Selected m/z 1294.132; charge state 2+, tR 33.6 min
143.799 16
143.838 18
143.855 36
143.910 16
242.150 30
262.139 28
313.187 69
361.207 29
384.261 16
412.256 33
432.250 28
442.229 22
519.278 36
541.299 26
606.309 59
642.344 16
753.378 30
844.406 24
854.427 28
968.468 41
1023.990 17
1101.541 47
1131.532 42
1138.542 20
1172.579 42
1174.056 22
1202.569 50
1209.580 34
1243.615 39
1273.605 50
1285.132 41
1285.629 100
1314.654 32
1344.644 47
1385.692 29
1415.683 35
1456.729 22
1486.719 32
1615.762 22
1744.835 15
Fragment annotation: 242.150 is b3 | 262.139 is y2 | 313.187 is b4 | 361.207 is y3 | 384.261 is a5 | 412.256 is b5 | 432.250 is y4 | 519.278 is y5 | 541.299 is b6 | 606.309 is y6 | 642.344 is b7 | 753.378 is y7 | 844.406 is b9 | 854.427 is y8 | 968.468 is y9 | 1023.990 is y20++ | 1101.541 is b11 | 1131.532 is y10 | 1172.579 is b12 | 1202.569 is y11 | 1243.615 is b13 | 1273.605 is y12 | 1285.132 is parent-H2O++ | 1285.629 is parent-H2O++ iso1 | 1314.654 is b14 | 1344.644 is y13 | 1385.692 is b15 | 1415.683 is y14 | 1456.729 is b16 | 1486.719 is y15 | 1615.762 is y16
Best match: VAAAVETSDKEAAAAAYNTFSSAVDK
P(correct): 99%
Lower-ranked matches: n/a
PTMs: none
Molecular formula: C111H175N29O42
Explained intensity: 85%
Order not fixed by the main ion series: V1-A3, S8-D9, D25-K26

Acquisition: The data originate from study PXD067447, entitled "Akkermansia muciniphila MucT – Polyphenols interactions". The sample material stems from Akkermansia muciniphila ATCC BAA-835. enzyme=trypsin. Instrument: Orbitrap Exploris 480, HCD.